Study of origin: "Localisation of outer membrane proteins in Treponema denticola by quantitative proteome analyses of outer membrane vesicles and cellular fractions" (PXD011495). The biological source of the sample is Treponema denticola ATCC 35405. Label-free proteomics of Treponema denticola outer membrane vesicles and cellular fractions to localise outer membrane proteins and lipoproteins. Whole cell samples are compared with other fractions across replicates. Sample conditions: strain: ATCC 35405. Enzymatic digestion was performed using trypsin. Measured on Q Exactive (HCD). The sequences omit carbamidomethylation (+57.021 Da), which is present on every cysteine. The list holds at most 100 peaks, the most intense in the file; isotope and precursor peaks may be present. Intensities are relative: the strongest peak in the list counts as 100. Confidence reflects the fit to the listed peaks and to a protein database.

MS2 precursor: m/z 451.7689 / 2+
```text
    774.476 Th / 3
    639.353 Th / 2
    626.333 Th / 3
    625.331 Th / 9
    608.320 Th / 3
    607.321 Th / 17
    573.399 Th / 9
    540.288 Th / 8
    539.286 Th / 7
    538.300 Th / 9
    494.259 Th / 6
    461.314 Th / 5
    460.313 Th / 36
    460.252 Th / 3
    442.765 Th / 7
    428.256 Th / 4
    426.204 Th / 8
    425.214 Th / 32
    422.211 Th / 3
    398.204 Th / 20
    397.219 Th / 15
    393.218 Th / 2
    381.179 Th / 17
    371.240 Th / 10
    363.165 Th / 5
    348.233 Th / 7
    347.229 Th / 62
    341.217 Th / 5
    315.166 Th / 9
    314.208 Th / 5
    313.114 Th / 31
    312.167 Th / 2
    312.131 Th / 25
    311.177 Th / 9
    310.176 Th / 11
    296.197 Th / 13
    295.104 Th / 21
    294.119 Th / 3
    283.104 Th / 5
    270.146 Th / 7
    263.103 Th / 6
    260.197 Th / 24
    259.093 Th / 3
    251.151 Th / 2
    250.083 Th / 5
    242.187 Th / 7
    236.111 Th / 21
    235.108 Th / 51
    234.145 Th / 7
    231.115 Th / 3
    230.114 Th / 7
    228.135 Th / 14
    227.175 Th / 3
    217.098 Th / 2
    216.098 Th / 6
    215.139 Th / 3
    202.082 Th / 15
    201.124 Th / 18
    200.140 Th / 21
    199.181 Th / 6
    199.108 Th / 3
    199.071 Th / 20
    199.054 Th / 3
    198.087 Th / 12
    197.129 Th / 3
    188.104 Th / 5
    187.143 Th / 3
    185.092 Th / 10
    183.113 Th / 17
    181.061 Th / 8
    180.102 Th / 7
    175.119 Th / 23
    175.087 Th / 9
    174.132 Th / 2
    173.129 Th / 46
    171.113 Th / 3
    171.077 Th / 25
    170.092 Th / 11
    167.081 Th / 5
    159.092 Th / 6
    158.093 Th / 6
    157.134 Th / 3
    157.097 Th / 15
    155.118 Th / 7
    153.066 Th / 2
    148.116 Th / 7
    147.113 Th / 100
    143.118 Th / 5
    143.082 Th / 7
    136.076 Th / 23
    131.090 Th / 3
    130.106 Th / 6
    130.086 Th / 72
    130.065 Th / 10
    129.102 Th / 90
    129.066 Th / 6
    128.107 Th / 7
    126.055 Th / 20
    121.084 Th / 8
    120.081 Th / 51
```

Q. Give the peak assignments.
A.
y1 +K: 147.113
y2 +I: 260.197
y3 +S: 347.229
y4 +I: 460.313
y5 +I: 573.399
y7 +SN: 774.476
b2 +QS: 216.098
y1-H2O: 129.102
y1-NH3: 130.086
y2-H2O: 242.187
b2-H2O: 198.087
b2-NH3: 199.071
b3-H2O: 312.131
b3-NH3: 313.114
b4-H2O: 425.214
b5-H2O: 538.300
b5-NH3: 539.286
b6-H2O: 625.331
a2: 188.104
precursor-H2O++: 442.765
int. IIS-H2O: 296.197
int. IIS: 314.208
int. SNI: 315.166
int. NII: 341.217
y1-H2O 13C: 130.106
y1-NH3 13C: 131.090
y1 13C: 148.116
y3 13C: 348.233
y4 13C: 461.314
b6-H2O 13C: 626.333

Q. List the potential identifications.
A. QSNIISIK
Assignment confidence: 0.99

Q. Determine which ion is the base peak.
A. The peak at m/z 147.113 belongs to y1, i.e. the last residue (K), charge 1+.

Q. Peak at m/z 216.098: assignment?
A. The m/z 216.098 peak is b2, meaning the first 2 residues (QS), charge 1+.

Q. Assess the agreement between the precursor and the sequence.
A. We calculate m/z 451.7689, so the error is 0.0 ppm.

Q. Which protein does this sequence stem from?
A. ribose-phosphate diphosphokinase (prs, Q73J53), residues 283 to 290.